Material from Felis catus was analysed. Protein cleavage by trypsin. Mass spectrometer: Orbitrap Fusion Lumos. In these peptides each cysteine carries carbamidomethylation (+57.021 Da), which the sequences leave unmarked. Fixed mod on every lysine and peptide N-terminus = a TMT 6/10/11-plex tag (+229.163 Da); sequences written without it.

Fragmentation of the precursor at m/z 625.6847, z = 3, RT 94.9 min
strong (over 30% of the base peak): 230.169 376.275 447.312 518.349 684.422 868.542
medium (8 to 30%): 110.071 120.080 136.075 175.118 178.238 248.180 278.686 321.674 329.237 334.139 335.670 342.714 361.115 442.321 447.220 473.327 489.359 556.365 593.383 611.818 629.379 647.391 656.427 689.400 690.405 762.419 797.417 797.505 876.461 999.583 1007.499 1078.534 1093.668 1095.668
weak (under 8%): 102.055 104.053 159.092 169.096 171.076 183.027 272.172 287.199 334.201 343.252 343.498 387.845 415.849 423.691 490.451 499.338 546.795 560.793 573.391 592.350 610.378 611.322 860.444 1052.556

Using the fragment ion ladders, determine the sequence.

The precursor m/z of 625.6847 at charge 3+ translates to a neutral mass of 1874.032 Da.

y ions, from the C-terminus, starting at water plus a proton (19.018):
y1 376.275: +357.257 = K(+229.16)
y2 447.312: +71.037 = A
y3 518.349: +71.037 = A
y4 647.391: +129.042 = E
y5 762.419: +115.028 = D
y6 876.461: +114.042 = N
y7 1007.499: +131.038 = M
y8 1078.534: +71.035 = A
The last y ion falls 796.51 short of MH+, which corresponds to a gap, left open

From a start of one proton (1.007), the b ions read from the N-terminal end:
b1 329.237: +328.230 = V with the terminal +229.16
b2 442.321: +113.084 = L/I
b3 556.365: +114.044 = N
b4 684.422: +128.057 = Q
b5 797.505: +113.083 = L/I
b6 868.542: +71.037 = A
b7 999.583: +131.041 = M

The match is the peptide VINQIAMNDEAAK. Its calculated mass is 1874.034 Da. Caveat: nothing in these steps tells L from I.

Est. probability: 0.99
Explained peaks: 376.275 is y1; 447.312 is y2; 518.349 is y3; 647.391 is y4; 762.419 is y5; 876.461 is y6; 1007.499 is y7; 1078.534 is y8; 329.237 is b1; 442.321 is b2; 556.365 is b3; 684.422 is b4; 797.505 is b5; 868.542 is b6; 999.583 is b7; 629.379 is y4-H2O; 656.427 is a4; 361.115 is internal MND; 102.055 is Imm-E; 104.053 is Imm-M; 230.169 is cleaved tag